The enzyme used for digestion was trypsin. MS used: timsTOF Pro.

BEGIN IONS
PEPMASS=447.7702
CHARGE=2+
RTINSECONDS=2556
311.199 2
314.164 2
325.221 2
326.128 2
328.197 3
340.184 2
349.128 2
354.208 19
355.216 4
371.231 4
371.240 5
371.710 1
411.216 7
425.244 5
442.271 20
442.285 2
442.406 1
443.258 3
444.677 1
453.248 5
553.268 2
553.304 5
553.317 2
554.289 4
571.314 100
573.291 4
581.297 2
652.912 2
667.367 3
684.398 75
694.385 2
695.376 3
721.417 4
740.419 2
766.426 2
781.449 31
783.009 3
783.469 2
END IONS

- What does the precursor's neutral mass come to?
  A neutral mass of 893.526 Da follows from (m/z − 1.00728) × 2.

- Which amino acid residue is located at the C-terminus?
  The residue is arginine (R).

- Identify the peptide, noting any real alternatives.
  LPIEAPVR - very strong, 99%

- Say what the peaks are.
  internal PIE	340.184
y3-NH3	354.208
y3	371.240
y4-NH3	425.244
y4	442.271
y5-H2O	553.304
y5-NH3	554.289
y5	571.314
y6-NH3	667.367
y6	684.398
y7	781.449

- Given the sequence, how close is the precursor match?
  Against the calculated m/z of 447.7740, the error is -8.5 ppm.

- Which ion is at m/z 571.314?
  For m/z 571.314, the assignment is y5: the last 5 residues (EAPVR), charge 1+.

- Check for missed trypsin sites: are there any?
  Missed sites: 0.